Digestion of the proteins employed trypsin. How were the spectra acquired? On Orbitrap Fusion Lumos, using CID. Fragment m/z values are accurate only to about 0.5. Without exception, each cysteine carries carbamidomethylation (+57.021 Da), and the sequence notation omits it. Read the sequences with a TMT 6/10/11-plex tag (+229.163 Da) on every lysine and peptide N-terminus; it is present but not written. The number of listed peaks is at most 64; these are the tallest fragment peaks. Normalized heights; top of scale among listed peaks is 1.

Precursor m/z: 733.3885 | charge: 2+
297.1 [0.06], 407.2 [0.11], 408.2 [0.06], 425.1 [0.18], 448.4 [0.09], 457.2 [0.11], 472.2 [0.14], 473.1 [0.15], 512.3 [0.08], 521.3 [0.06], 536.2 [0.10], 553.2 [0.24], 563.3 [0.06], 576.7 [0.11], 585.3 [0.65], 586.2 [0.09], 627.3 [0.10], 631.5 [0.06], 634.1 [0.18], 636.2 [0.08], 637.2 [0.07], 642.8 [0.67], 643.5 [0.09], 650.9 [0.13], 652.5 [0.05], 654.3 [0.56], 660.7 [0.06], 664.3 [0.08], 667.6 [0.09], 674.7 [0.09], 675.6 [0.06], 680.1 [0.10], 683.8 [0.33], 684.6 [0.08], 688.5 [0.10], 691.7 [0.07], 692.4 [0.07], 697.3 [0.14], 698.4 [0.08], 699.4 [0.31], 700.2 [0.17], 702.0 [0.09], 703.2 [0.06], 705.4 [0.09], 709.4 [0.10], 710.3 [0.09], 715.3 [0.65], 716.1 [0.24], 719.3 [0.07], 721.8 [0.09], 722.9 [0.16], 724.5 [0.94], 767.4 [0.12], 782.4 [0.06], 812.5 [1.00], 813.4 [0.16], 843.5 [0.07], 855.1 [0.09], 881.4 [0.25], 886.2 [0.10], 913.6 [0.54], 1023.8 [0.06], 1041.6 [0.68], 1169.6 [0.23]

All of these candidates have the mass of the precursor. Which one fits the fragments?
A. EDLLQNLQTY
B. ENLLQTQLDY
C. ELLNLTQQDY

It's C: ELLNLTQQDY.

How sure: 99%
Marked peaks: y2 = 297.1, y3 = 425.1, b2 = 472.2, y4-NH3 = 536.2, y4 = 553.2, b3 = 585.3, b3 isotope = 586.2, y5-H2O = 636.2, y5 = 654.3, b4 = 699.4, b4 isotope = 700.2, prec-H2O++ = 724.5, y6 = 767.4, b5 = 812.5, b5 isotope = 813.4, y7 = 881.4, b6 = 913.6, b7 = 1041.6, b8 = 1169.6